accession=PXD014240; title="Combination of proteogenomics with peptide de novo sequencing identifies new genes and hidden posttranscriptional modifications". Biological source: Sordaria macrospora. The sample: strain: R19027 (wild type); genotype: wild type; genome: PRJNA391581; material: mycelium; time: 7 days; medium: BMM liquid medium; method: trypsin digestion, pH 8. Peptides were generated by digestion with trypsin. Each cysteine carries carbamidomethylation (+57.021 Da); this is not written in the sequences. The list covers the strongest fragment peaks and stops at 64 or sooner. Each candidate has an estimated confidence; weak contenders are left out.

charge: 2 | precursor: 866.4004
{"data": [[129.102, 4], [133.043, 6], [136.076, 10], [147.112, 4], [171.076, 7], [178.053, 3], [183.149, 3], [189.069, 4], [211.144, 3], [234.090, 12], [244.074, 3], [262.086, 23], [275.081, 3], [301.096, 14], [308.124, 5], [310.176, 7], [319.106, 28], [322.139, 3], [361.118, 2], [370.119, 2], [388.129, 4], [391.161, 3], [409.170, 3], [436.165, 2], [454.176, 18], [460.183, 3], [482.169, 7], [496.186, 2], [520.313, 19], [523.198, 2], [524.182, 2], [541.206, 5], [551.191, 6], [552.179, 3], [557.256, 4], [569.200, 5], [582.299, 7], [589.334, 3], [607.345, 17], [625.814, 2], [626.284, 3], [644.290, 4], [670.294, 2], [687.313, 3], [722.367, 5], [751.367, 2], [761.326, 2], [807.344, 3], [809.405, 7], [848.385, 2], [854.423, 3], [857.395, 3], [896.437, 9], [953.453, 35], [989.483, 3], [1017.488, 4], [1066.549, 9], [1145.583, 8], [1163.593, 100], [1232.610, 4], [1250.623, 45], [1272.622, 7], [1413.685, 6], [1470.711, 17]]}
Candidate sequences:
1) CTGYSPLGSSDSPLYK [secure]
PTMs: only the fixed ones; Mass error: +2.4 ppm; Bonds covered: 13 of 15; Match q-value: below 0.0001; From protein: NADP-dependent oxidoreductase domain-containing protein (SMACR_01090, A0A8S8ZGU4); Observed mass: 1730.786 Da; Order not fixed by the main ion series: C1-T2, P13-L14
Peak annotations:
y1-H2O: 129.102
a1: 133.043
imm Y: 136.076
y1: 147.112
PL-CO internal: 183.149
PL internal: 211.144
a2: 234.090
b2-H2O: 244.074
b2: 262.086
b3-H2O: 301.096
GYS internal: 308.124
y2: 310.176
b3: 319.106
TGY internal: 322.139
TGYS internal: 409.170
a4: 454.176
b4: 482.169
y4: 520.313
a5: 541.206
b5-H2O: 551.191
PLGSSD internal: 557.256
b5: 569.200
y11++: 582.299
y5-H2O: 589.334
y5: 607.345
y12++: 625.814
y6: 722.367
b7-H2O: 761.326
y7: 809.405
precursor-H2O++: 857.395
y8: 896.437
y9: 953.453
y10: 1066.549
y11-H2O: 1145.583
y11: 1163.593
y12-H2O: 1232.610
y12: 1250.623
y13: 1413.685
y14: 1470.711